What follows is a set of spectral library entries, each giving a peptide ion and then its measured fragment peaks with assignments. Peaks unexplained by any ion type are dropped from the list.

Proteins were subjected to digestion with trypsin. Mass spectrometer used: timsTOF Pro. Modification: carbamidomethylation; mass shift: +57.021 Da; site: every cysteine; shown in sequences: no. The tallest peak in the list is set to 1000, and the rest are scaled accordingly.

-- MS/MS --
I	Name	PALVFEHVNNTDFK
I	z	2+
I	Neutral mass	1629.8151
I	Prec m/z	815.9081
1337.643/502 <b12>,
1250.565/541 <y10>,
1103.497/567 <y9>,
1007.520/217 <b9>,
974.454/816 <y8>,
893.490/300 <b8>,
875.477/246 <b8-H2O>,
837.404/554 <y7>,
806.908/350 <parent-H2O²⁺>,
742.859/373 <b13²⁺>,
738.335/578 <y6>,
731.866/1000 <y12²⁺>,
669.330/269 <b12²⁺>,
657.362/396 <b6>,
528.314/497 <b5>,
487.732/414 <y8²⁺>,
409.206/280 <y3>,
294.183/233 <y2>,
282.180/606 <b3>
Est. probability: 99%

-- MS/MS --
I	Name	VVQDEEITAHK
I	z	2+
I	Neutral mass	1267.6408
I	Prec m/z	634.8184
1070.496/568 <y9>,
1053.491/314 <y9-NH3>,
942.451/735 <y8>,
827.411/551 <y7>,
585.281/554 <y10²⁺>,
526.745/779 <y9-H2O²⁺>,
456.248/1000 <y4>,
355.204/260 <y3>
Est. probability: 99%

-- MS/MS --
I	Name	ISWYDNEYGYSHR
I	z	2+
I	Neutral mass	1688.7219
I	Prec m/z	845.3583
1303.519/402 <y10>,
1140.458/1000 <y9>,
1025.429/679 <y8>,
911.380/475 <y7>,
908.363/94 <b7>,
836.352/471 <parent-H2O²⁺>,
788.816/450 <y12²⁺>,
782.343/671 <y6>,
779.820/85 <y12-H2O²⁺>,
762.301/126 <b6-NH3>,
745.297/658 <y11²⁺>,
736.789/386 <y11-NH3²⁺>,
665.282/82 <b5>,
652.258/228 <y10²⁺>,
619.289/946 <y5>,
562.264/289 <y4>,
550.252/141 <b4>,
465.171/285 <internal-WYD>,
445.178/100 <internal-GYSH>,
399.206/320 <y3>,
369.185/441 <b3-H2O>
Est. probability: 99%

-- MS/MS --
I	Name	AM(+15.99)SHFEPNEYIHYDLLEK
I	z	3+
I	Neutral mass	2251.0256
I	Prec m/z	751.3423
1222.465/241 <b10>,
1059.404/516 <b9>,
1030.539/509 <y8>,
932.393/487 <b15²⁺>,
917.462/1000 <y7>,
875.847/582 <b14²⁺>,
831.892/335 <y13²⁺>,
780.406/694 <y6>,
767.378/224 <y12²⁺>,
745.658/206 <parent-NH3³⁺>,
745.340/205 <parent-H2O³⁺>,
736.799/355 <b12²⁺>,
730.005/554 <parent-CH4SO³⁺>,
727.665/219 <y17³⁺>,
719.270/886 <b6>,
678.649/533 <y16³⁺>,
617.347/439 <y5>,
611.754/272 <b10²⁺>,
590.235/583 <b5>,
562.237/254 <a5>,
530.209/384 <b9²⁺>,
529.234/235 <internal-IHYD>,
502.318/259 <y4>,
459.231/341 <y7²⁺>,
443.172/314 <b4>
Est. probability: 95%